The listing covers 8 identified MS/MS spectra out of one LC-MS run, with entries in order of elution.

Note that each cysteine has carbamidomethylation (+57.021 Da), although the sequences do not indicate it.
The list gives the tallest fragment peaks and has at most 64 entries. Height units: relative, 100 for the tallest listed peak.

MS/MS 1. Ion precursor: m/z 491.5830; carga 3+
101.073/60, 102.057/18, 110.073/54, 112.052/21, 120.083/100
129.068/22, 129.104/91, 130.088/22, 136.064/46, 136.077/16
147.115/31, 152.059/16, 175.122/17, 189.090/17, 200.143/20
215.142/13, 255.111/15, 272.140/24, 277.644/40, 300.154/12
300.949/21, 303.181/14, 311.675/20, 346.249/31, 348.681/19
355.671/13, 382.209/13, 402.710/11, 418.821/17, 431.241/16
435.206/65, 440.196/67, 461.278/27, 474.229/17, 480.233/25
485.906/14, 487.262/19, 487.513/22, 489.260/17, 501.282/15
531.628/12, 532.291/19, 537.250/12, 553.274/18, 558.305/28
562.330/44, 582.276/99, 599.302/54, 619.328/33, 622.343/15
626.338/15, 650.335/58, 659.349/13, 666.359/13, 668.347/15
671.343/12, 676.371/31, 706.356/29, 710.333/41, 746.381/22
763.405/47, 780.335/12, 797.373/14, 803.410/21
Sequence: DRYFQSNTDAKK (99%)
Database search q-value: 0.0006
From protein: Inosine-5'-monophosphate dehydrogenase (guaB, A0A1D2KFH5)
Ions assigned:
101.073  imm Q
120.083  imm F
129.104  y1-H2O
130.088  y1-NH3
136.077  imm Y
147.115  y1
255.111  b2-NH3
272.140  b2
346.249  y3
355.671  b5^2+
382.209  y7^2+
435.206  b3
461.278  y4
485.906  parent-NH3^3+
562.330  y5
582.276  b4
659.349  y6-NH3
676.371  y6
710.333  b5
746.381  y7-NH3
763.405  y7
780.335  b6-NH3
797.373  b6

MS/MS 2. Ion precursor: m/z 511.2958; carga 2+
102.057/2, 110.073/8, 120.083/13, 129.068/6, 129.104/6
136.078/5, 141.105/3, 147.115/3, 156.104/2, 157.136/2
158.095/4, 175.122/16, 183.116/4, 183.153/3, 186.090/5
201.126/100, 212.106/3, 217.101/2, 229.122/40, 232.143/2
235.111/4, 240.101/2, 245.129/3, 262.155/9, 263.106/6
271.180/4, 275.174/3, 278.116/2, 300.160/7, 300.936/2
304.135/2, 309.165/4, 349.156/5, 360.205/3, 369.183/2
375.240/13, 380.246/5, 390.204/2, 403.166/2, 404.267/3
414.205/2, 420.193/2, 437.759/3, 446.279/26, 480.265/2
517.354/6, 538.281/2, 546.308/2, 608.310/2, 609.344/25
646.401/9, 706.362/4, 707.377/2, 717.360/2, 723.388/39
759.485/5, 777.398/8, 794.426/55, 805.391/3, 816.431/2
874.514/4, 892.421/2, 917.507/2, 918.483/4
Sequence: FDIELTKR (90%)
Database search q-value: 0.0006
From protein: lipoate--protein ligase (lplJ, A0A1D2LUD1)
Ions assigned:
102.057  imm E
120.083  imm F
158.095  y1-NH3
175.122  y1
235.111  a2
263.106  b2
380.246  y6^2+
404.267  y3
437.759  y7^2+
517.354  y4
646.401  y5
759.485  y6
874.514  y7
Probably co-isolated: DLANYAISR, 2+, precursor 511.77. Ions: b2 229.122, y2 262.155, b3 300.160, y3 375.240, b4 414.205, y4 446.279, y5 609.344, y6 723.388, y7 794.426

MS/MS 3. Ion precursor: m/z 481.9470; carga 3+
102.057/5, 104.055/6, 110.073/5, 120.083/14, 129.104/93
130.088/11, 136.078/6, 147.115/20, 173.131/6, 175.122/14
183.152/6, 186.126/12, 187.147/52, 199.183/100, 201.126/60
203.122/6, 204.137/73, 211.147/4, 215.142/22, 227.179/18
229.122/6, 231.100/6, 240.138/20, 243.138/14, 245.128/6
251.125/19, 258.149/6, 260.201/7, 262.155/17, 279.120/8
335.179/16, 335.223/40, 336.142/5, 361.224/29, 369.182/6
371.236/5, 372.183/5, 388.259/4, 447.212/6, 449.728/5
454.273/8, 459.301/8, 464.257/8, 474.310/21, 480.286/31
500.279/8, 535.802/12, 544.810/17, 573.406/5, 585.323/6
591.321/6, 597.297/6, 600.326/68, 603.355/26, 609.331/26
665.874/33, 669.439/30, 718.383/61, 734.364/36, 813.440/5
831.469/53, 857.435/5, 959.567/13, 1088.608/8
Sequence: IIEEKLDEIVSR (99%)
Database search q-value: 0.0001
From protein: DUF262 domain-containing protein (CNY62_09885, A0A291KHV5)
Ions assigned:
102.057  imm E
175.122  y1
199.183  a2
201.126  internal LD-CO
215.142  internal IE-CO
227.179  b2
229.122  internal LD
240.138  internal EK-H2O
243.138  internal IE
245.128  y2-NH3
258.149  internal EK
262.155  y2
361.224  y3
371.236  internal EKL
372.183  internal IEE
474.310  y4
480.286  y8^2+
500.279  internal IEEK
535.802  y9-H2O^2+
544.810  y9^2+
600.326  y10-H2O^2+
603.355  y5
609.331  y10^2+
665.874  y11^2+
718.383  y6
831.469  y7
959.567  y8
1088.608  y9

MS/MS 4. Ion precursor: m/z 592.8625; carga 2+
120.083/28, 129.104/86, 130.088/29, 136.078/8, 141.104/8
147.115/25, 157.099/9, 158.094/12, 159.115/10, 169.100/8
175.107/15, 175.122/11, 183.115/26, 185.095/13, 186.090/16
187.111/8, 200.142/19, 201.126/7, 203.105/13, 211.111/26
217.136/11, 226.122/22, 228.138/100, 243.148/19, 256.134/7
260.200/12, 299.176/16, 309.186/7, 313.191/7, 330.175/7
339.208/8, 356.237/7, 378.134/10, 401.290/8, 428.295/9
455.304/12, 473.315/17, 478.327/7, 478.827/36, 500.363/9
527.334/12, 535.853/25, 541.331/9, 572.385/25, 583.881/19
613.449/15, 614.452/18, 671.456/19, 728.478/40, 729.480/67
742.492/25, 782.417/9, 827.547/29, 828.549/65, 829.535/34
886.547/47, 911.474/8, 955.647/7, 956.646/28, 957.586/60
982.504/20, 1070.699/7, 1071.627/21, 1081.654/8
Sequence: INAGSAVVNVLK (99%)
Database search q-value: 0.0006
Ions assigned:
129.104  y1-H2O
130.088  y1-NH3
147.115  y1
200.142  a2
211.111  b2-NH3
228.138  b2
260.200  y2
299.176  b3
313.191  internal VVN
473.315  y4
572.385  y5
671.456  y6
742.492  y7
886.547  y9
957.586  y10
1071.627  y11
Probably co-isolated: INKVDLVILR, 2+, precursor 591.89. Ions: y1 175.122, b3 356.237, y3 401.290, b4 455.304, y4 500.363, y5 613.449, y6 728.478, y7 827.547, y8 955.647

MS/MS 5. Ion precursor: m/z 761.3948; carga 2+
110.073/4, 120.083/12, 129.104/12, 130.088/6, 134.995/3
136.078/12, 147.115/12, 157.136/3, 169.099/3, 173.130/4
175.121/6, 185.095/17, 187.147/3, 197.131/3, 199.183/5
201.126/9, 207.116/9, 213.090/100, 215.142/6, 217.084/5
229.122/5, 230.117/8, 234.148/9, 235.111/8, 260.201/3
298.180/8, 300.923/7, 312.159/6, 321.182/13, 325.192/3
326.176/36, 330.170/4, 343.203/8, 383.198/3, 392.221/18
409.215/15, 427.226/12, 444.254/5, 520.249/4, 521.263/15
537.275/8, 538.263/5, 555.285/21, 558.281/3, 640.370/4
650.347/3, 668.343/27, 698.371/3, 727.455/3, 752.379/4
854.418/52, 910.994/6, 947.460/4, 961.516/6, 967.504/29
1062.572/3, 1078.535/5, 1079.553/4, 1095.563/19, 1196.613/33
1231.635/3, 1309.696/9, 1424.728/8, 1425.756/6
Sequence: PDITQIWFEASSK (99%)
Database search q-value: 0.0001
From protein: Chromosomal replication initiator protein DnaA (dnaA, A0A1D2KLJ2)
Ions assigned:
120.083  imm F
129.104  y1-H2O
130.088  y1-NH3
147.115  y1
185.095  a2
187.147  internal IT-CO
197.131  internal IT-H2O
201.126  internal DI-CO
213.090  b2
215.142  internal IT
229.122  internal DI
230.117  internal TQ
234.148  y2
298.180  a3
312.159  internal DIT-H2O
321.182  y3
325.192  internal ITQ-H2O
326.176  b3
330.170  internal DIT
343.203  internal ITQ
392.221  y4
409.215  b4-H2O
427.226  b4
521.263  y5
537.275  b5-H2O
538.263  b5-NH3
555.285  b5
854.418  y7
967.504  y8
1078.535  y9-NH3
1095.563  y9
1196.613  y10
1309.696  y11
1424.728  y12

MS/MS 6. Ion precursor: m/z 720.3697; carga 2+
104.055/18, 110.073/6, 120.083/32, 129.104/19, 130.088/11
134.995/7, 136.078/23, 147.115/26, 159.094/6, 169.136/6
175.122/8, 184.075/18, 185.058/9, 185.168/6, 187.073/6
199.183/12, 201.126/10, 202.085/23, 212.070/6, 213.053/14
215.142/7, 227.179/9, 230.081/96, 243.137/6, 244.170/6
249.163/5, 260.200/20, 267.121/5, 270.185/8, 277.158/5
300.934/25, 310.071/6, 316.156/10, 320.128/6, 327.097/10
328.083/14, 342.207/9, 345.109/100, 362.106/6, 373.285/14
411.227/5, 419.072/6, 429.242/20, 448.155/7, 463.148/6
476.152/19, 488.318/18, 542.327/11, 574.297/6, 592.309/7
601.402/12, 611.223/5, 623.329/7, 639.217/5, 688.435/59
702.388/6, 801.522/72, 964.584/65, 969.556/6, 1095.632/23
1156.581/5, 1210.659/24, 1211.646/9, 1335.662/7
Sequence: NDDMYLSLDILK (99%)
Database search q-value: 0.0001
Ions assigned:
104.055  imm M
129.104  y1-H2O
130.088  y1-NH3
136.078  imm Y
147.115  y1
199.183  internal IL-CO
201.126  internal LS
202.085  a2
212.070  b2-H2O
213.053  b2-NH3
227.179  internal IL
230.081  b2
249.163  internal YL-CO
260.200  y2
277.158  internal YL
316.156  internal SLD
327.097  b3-H2O
328.083  b3-NH3
342.207  internal LDI
345.109  b3
362.106  internal DDM
373.285  y3
429.242  internal LSLD
448.155  a4
476.152  b4
488.318  y4
601.402  y5
611.223  a5
639.217  b5
688.435  y6
801.522  y7
964.584  y8
1095.632  y9
1210.659  y10

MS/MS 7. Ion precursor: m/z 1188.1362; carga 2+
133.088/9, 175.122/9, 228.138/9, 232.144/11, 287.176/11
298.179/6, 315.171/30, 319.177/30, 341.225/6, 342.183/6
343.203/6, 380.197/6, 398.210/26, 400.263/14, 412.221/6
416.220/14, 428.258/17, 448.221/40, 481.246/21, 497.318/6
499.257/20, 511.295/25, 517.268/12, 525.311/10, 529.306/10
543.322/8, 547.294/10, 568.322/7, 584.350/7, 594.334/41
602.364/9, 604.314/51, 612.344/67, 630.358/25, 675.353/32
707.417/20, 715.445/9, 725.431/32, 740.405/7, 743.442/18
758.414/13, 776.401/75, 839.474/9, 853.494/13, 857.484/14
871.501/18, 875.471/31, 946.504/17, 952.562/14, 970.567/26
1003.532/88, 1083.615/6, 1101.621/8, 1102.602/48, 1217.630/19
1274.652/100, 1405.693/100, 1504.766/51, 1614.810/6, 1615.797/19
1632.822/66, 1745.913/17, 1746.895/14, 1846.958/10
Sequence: ISGGLTTIQVMGDVGAVTAGVESGR (99%)
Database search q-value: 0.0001
From protein: BMC domain-containing protein (BTBSAS_20040, A0A1D2K2J0)
Ions assigned:
175.122  y1
228.138  internal QV
232.144  y2
287.176  a4
315.171  b4
319.177  y3
341.225  internal IQV
343.203  internal TIQ
400.263  a5
428.258  b5
448.221  y4
511.295  b6-H2O
529.306  b6
547.294  y5
602.364  a7
604.314  y6
612.344  b7-H2O
630.358  b7
675.353  y7
715.445  a8
725.431  b8-H2O
743.442  b8
776.401  y8
853.494  b9-H2O
871.501  b9
875.471  y9
946.504  y10
952.562  b10-H2O
970.567  b10
1003.532  y11
1101.621  b11
1102.602  y12
1217.630  y13
1274.652  y14
1405.693  y15
1504.766  y16
1614.810  y17-H2O
1615.797  y17-NH3
1632.822  y17
1745.913  y18
1846.958  y19

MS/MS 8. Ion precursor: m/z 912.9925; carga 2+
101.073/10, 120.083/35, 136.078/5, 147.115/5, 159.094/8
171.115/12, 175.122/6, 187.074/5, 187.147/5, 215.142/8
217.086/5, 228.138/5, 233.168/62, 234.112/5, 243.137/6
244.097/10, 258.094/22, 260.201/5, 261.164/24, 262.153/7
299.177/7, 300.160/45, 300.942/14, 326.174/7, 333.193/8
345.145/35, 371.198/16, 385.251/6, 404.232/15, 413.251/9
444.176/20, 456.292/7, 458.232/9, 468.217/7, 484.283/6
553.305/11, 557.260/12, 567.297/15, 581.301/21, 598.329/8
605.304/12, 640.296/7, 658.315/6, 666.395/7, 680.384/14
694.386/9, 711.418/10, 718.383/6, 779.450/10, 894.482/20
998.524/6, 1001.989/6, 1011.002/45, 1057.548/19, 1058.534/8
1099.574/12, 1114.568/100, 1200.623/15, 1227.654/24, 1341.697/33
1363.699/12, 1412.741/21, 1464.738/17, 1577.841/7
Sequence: LGELANLGYDVLYAASR (99%)
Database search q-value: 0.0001
From protein: Dihydropteroate synthase (folP, A0A2X0SDD4)
Ions assigned:
136.078  imm Y
171.115  b2
175.122  y1
187.074  internal GE
215.142  internal EL-CO
228.138  internal NL
243.137  internal EL
262.153  y2
299.177  internal LAN
300.160  b3
333.193  y3
371.198  internal GELA
404.232  y4
456.292  a5
484.283  b5
567.297  y5
581.301  b6-NH3
598.329  b6
680.384  y6
694.386  b7-NH3
711.418  b7
779.450  y7
894.482  y8
1057.548  y9
1114.568  y10
1227.654  y11
1341.697  y12
1412.741  y13

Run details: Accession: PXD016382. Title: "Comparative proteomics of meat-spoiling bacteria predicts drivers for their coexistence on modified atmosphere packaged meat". Sample details: material: bacterial cells; medium: meat simulation medium; time: exponential growth phase. Enzymatic digestion was performed using trypsin. Recorded with HCD fragmentation (instrument: Q Exactive HF-X).